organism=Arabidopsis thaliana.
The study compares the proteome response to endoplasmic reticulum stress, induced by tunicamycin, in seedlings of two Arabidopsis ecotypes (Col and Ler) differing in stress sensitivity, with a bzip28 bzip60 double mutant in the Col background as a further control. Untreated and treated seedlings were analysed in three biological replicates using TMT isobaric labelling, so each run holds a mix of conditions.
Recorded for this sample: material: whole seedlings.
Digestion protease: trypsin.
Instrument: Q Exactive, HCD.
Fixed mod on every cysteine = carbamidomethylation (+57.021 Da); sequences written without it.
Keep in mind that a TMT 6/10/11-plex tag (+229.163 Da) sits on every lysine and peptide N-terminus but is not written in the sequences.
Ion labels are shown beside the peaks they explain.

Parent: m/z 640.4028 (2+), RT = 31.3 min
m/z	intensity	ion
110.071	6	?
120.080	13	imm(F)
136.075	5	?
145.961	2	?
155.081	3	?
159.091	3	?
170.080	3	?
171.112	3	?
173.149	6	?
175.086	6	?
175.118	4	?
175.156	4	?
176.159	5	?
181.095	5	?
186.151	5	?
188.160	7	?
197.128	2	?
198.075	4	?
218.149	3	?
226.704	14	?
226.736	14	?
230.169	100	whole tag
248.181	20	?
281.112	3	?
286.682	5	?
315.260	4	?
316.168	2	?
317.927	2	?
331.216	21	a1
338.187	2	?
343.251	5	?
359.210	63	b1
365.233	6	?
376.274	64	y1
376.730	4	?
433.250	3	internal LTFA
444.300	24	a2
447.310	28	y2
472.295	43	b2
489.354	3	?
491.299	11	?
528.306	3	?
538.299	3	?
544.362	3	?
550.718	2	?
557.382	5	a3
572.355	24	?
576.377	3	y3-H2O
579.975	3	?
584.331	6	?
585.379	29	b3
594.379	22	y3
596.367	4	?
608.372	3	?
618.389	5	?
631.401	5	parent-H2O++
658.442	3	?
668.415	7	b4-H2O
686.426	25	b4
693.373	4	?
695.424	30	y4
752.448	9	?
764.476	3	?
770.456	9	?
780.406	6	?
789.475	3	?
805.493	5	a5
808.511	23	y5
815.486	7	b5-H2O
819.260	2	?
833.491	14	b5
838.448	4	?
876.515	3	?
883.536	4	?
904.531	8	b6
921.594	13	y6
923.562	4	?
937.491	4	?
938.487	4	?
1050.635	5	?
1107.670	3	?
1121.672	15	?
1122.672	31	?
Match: EILTFAK
Assignment confidence: firm
PTMs: only the fixed ones; Molecular formula: C55[13C]8H104N10[15N]2O15; Theoretical neutral mass: 1278.7953 Da; Mass error: -3.3 ppm; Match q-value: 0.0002